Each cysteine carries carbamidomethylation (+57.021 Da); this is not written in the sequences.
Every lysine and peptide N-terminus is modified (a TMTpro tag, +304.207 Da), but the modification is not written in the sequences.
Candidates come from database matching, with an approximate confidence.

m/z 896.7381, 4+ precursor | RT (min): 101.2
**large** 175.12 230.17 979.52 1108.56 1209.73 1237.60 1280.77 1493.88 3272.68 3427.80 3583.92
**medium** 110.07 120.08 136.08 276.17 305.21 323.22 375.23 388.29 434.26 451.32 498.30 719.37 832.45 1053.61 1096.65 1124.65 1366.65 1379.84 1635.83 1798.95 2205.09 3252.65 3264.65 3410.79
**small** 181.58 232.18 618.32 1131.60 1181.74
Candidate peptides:
1) EKETLAVNYEKEEEFLTNELSR | near certain, 99%
Calculated monoisotopic mass: 3582.9239 Da
Cleavages seen: 17 of 21
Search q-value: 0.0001
Species: Mus musculus
Neutral mass: 3582.923 Da
Residues the ladder does not order: K2-E3, Y9-E10, N18-E19, L20-S21
Annotated peaks: {"prec": 3583.92, "b6": 1280.77, "b5": 1209.73, "b8": 1493.88, "y10": 1237.60, "y1": 175.12, "y8": 979.52, "y9": 1108.56, "cleaved tag": 305.21, "y11": 1366.65, "y6": 719.37, "b4": 1096.65, "y7": 832.45, "b1": 434.26, "b7": 1379.84, "y3": 375.23, "y15": 2205.09, "y12": 1798.95, "imm. F": 120.08, "b3^2+": 498.30, "imm. Y": 136.08, "y5": 618.32, "a5": 1181.74}

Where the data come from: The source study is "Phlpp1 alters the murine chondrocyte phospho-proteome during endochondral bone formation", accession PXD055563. The sample under study is from Mus musculus. Digestion of the proteins employed trypsin. The instrument in this experiment was Orbitrap Fusion Lumos.